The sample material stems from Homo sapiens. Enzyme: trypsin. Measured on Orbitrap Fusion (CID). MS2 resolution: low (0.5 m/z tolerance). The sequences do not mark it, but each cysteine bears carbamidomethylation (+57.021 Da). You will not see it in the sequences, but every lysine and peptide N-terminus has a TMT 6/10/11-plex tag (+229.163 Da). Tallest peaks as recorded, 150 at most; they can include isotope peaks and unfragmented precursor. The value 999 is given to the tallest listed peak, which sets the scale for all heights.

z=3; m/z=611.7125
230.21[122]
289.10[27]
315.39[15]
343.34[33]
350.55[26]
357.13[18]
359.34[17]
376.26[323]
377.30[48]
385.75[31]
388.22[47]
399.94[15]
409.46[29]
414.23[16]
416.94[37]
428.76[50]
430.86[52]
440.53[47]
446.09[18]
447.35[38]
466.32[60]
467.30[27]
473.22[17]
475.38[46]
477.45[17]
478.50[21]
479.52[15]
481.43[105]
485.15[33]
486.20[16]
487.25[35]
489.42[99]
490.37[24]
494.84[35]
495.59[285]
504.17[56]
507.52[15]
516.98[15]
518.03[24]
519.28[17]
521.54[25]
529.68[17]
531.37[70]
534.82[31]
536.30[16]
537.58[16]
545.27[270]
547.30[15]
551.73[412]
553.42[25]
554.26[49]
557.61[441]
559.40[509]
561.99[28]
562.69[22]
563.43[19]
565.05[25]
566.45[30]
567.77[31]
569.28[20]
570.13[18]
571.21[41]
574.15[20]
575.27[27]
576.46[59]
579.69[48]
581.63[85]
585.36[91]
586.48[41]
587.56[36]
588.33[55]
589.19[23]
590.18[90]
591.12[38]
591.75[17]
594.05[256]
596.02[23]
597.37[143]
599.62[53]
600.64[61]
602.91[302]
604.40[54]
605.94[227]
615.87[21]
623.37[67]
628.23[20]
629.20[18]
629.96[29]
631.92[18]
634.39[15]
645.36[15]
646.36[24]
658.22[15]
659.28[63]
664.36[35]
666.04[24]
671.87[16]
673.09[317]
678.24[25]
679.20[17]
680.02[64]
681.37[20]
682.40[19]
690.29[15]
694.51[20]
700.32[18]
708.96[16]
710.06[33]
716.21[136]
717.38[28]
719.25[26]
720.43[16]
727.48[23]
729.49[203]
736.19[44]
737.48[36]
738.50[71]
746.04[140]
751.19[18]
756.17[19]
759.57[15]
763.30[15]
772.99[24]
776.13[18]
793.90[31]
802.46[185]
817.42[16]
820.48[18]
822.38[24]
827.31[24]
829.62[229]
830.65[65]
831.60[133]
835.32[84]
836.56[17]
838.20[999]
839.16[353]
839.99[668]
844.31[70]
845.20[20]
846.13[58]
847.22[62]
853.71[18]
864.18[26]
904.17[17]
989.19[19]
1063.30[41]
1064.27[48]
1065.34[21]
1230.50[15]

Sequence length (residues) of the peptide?
Peptide length = 9 residues.

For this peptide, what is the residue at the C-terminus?
That is lysine (K).

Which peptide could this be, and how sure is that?
- IKCEQLNLK	99%

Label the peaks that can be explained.
| m/z | ion |
|---|---|
| 376.26 | y1 |
| 377.30 | y1+i |
| 489.42 | y2 |
| 490.37 | y2+i |
| 495.59 | b4²⁺ |
| 559.40 | b5²⁺ |
| 585.36 | y3-H2O |
| 586.48 | y3-H2O+i |
| 605.94 | precursor-H2O³⁺ |
| 673.09 | b7²⁺ |
| 716.21 | y4 |
| 717.38 | y4+i |
| 729.49 | b8²⁺ |
| 746.04 | y8²⁺ |